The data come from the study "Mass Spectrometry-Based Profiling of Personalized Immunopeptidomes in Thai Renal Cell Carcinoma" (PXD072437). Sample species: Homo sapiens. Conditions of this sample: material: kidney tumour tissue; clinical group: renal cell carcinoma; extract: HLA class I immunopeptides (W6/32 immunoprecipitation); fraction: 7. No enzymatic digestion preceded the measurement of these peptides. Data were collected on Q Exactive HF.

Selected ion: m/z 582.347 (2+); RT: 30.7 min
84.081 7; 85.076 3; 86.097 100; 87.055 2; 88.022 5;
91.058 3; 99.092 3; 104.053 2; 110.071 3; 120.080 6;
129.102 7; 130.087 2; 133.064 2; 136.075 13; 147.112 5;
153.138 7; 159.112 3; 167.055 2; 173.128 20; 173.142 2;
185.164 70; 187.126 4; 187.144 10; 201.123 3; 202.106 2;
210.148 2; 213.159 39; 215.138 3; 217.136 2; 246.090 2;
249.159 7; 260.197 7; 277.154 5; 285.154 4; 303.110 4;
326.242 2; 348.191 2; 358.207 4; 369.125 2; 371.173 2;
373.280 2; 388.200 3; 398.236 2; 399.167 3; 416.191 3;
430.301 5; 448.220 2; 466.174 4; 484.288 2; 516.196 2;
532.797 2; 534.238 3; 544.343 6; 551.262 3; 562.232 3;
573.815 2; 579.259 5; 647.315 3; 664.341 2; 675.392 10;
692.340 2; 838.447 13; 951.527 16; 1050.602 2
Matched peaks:
y1	147.11
y2	260.20
y3	373.28
y4	430.30
y5	544.34
y6	675.39
y7	838.45
y8	951.53
y9	1050.60
b2	213.16
b3	326.24
y1-H2O	129.10
y1-NH3	130.09
a2	185.16
internal-MN	246.09
internal-LY-CO	249.16
internal-LY	277.15
internal-NGI	285.15
internal-MNG	303.11
internal-NGIL	398.24
internal-YMNG	466.17
imm. K-NH3	84.08
imm. L/I	86.10
imm. N	87.06
imm. M	104.05
imm. Y	136.08
Best hit: IVLYMNGILK
Certainty: firm, 99%
Modified residues: none
Monoisotopic mass: 1162.6784 Da
Bonds covered: 9 of 9
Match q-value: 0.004
Source protein: Lymphocyte function-associated antigen 3 (CD58, P19256)
Species: Homo sapiens